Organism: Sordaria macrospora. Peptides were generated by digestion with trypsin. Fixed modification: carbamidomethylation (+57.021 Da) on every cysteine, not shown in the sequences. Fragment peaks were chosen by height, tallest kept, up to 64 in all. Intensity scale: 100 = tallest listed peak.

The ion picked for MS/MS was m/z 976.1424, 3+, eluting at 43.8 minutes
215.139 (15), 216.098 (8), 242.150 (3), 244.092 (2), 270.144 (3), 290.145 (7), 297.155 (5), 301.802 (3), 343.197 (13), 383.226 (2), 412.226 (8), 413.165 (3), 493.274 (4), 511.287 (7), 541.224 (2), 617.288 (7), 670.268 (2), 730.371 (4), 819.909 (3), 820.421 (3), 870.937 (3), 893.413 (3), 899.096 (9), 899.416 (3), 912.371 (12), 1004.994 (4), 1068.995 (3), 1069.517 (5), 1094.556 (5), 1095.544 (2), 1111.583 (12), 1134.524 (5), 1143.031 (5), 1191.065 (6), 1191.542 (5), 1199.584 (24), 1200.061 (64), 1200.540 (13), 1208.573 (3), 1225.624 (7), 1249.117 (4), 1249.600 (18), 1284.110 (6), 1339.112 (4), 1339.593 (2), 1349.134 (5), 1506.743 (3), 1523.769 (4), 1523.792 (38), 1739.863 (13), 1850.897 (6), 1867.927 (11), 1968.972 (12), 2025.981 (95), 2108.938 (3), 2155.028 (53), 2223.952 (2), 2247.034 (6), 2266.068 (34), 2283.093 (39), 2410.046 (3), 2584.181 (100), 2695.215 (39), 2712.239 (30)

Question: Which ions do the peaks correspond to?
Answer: 215.139 [b2+] | 216.098 [internal QS] | 242.150 [internal IQ] | 244.092 [internal DQ] | 290.145 [y2+] | 343.197 [b3+] | 511.287 [b5-H2O+] | 617.288 [y5+] | 730.371 [y6+] | 819.909 [y14++] | 1004.994 [y18-NH3++] | 1069.517 [y19-NH3++] | 1094.556 [y9-NH3+] | 1111.583 [y9+] | 1225.624 [y10+] | 1284.110 [y23-NH3++] | 1506.743 [y13-NH3+] | 1523.792 [y13+] | 1739.863 [y15+] | 1850.897 [y16-NH3+] | 1867.927 [y16+] | 1968.972 [y17+] | 2025.981 [y18+] | 2155.028 [y19+] | 2266.068 [y20-NH3+] | 2283.093 [y20+] | 2695.215 [y24-NH3+]

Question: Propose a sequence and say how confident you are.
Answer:
1. TIQSVDQEGTQTDNALNPQRLPTEDR (prob. 99%)

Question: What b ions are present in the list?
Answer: b2 and b3.

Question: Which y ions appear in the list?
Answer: y2, y5, y6, y9, y10, y13, y14, y15, y16, y17, y18, y19 and y20.

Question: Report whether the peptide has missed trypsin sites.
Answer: 1: after R20.

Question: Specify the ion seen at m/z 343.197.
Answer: At m/z 343.197 the ion is b3+, which denotes the first 3 residues (TIQ), charge 1+.